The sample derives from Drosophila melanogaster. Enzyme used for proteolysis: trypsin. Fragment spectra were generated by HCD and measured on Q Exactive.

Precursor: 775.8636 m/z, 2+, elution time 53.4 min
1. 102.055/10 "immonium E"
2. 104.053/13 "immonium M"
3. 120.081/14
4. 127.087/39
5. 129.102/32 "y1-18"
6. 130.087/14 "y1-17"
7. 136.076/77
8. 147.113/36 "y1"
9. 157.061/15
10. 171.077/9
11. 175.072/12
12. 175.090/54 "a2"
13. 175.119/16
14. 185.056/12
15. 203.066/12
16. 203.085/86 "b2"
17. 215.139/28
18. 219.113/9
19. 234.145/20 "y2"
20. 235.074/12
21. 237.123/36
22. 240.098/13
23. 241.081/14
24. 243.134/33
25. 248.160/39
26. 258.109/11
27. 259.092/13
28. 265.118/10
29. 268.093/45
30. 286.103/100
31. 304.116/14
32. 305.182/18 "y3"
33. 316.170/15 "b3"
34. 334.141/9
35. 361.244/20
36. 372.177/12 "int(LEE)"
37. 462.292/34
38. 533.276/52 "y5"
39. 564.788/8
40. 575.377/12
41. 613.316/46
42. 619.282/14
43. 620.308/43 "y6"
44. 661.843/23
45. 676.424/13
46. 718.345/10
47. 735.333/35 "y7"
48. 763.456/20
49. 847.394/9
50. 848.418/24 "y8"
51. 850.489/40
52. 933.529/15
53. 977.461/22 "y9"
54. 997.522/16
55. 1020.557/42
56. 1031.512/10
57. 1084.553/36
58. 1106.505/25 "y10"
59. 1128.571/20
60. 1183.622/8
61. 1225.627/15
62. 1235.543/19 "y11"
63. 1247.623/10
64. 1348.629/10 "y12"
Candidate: AMLEEEIDSPMASK - fairly confident
PTMs: none
Precursor error: +7.9 ppm
Backbone bonds with an ion: 11 of 13
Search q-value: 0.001
Another precursor seems to contribute: DSTYSM[+15.9949]SSTLTLTK/2 at m/z 775.87, with b2 203.066, y2 248.160, b3 304.116, y3 361.244, y4 462.292, y5 575.377, y6 676.424, y7 763.456, y8 850.489, y9 997.522, y10 1084.553, y11 1247.623